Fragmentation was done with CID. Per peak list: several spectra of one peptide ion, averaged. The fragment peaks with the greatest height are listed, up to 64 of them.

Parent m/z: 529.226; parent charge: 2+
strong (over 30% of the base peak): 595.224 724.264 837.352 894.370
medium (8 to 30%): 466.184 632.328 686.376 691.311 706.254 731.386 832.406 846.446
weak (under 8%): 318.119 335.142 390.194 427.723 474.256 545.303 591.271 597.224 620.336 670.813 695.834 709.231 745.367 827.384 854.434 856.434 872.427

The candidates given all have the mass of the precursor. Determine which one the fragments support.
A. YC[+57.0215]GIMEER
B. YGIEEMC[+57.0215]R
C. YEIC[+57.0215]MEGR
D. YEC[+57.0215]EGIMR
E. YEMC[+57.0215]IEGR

Choice B, YGIEEMC[+57.0215]R.

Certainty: 99%
Ions assigned: 318.119 is y2-NH3, 335.142 is y2, 466.184 is y3, 595.224 is y4, 706.254 is y5-H2O, 724.264 is y5, 837.352 is y6, 894.370 is y7